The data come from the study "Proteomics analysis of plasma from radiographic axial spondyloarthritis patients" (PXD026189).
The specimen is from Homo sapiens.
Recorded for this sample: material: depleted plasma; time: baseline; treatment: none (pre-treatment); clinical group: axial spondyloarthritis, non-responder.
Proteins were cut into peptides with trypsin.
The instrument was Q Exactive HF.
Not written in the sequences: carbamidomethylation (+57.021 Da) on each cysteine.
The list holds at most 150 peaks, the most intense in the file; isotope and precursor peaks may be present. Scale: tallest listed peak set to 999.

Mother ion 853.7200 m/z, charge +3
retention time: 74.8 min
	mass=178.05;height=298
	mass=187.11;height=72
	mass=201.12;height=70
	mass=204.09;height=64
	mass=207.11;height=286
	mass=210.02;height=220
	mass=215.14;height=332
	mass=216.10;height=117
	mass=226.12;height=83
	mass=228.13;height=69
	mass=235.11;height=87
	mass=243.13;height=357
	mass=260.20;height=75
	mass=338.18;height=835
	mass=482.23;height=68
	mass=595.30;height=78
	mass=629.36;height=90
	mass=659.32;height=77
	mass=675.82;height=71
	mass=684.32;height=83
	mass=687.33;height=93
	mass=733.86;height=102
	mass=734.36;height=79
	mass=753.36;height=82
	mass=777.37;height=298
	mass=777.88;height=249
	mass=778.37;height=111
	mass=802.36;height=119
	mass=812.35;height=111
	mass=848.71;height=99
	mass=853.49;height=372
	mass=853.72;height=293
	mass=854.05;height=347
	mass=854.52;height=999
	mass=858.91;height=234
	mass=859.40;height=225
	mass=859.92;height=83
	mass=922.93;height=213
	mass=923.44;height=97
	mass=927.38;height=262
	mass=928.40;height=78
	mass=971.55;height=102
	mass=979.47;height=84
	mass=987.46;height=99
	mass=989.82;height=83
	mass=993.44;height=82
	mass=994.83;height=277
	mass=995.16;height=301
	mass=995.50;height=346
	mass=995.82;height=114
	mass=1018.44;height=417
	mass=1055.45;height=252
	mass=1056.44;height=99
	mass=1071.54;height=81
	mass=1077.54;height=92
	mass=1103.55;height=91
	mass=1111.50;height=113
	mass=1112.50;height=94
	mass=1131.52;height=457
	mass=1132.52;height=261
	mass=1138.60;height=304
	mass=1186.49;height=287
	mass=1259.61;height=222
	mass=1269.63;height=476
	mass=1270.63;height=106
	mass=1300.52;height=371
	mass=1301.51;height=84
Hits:
* SDQSRLDSELKNMQDMVEDYR, near certain, 99%
Modified residues: none; Elemental formula: C103H167N31O41S2; Precursor error: +0.2 ppm; Share of listed intensity explained: 41%; Cleavages seen: 11 of 20; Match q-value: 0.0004; Protein: Keratin, type II cytoskeletal 1 (KRT1, P04264); Residues: 247-267; Taxon: Homo sapiens
Annotation:
internal EL-CO 215.14
internal QS 216.10
internal EL 243.13
y2 338.18
b6 687.33
b7 802.36
y6 812.35
p(3+) 853.72
p(3+) 13C 854.05
y7 927.38
y15-NH3(2+) 928.40
y16(2+) 993.44
b9 1018.44
y8 1055.45
b19(2+) 1111.50
b10 1131.52
b10 13C 1132.52
y9 1186.49
b11 1259.61
y10 1300.52